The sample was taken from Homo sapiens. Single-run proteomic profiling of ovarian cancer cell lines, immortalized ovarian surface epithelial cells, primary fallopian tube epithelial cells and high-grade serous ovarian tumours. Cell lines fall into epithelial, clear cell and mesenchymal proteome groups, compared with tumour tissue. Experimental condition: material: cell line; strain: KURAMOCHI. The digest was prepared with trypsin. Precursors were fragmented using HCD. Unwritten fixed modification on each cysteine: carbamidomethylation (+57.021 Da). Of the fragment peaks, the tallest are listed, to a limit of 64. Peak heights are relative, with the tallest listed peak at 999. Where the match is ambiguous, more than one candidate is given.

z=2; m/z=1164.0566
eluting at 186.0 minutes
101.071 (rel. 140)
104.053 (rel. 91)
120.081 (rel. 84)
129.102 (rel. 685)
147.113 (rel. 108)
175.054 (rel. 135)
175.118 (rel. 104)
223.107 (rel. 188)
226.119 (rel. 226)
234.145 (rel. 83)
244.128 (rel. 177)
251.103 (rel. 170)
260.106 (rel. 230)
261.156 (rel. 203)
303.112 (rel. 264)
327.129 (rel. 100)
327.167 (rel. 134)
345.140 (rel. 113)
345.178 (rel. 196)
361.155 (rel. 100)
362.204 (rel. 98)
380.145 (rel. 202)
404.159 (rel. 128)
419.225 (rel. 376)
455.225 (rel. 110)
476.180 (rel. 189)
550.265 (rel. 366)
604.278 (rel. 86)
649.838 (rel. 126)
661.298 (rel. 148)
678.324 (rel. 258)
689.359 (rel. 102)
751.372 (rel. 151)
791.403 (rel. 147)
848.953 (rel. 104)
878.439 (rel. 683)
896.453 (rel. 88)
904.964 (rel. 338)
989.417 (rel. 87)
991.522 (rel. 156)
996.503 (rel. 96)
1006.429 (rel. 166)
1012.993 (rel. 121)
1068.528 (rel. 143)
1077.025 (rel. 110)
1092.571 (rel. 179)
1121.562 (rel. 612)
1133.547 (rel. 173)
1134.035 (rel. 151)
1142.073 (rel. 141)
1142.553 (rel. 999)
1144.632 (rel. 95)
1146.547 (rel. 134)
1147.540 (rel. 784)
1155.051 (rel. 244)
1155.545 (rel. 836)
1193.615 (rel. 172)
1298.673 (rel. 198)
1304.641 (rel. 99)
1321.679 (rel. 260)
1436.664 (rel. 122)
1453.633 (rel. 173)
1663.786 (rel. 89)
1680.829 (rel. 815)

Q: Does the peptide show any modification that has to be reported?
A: Yes. Modification list: carbamylation on the N-terminus.

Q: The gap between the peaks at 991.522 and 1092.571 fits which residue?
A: For a gap of 101.049, the match is threonine (T), with residue mass 101.048.

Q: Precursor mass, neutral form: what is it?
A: 2326.099 Da, from (m/z − 1.00728) × 2.

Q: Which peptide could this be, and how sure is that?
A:
1) (carb)-MQTDKPFDQTTISLQMGTNK, very high

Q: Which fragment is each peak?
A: 101.071 (imm(Q)), 104.053 (imm(M)), 120.081 (imm(F)), 129.102 (y1-18), 147.113 (y1), 175.054 (b1), 244.128 (y2-17), 260.106 (int(QM)), 261.156 (y2), 303.112 (b2), 327.129 (int(QTD-18)), 345.140 (int(QTD)), 345.178 (y3-17), 362.204 (y3), 404.159 (b3), 419.225 (y4), 550.265 (y5), 661.298 (y6-17), 678.324 (y6), 791.403 (y7), 878.439 (y8), 896.453 (y16-17^2), 904.964 (y16^2), 991.522 (y9), 1006.429 (b8), 1012.993 (y18^2), 1077.025 (y19^2), 1092.571 (y10), 1155.051 (precursor-18^2), 1155.545 (precursor-17^2), 1193.615 (y11), 1304.641 (y12-17), 1321.679 (y12), 1663.786 (y15-17), 1680.829 (y15)

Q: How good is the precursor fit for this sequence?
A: Against the calculated m/z of 1164.0539, the error is +2.3 ppm.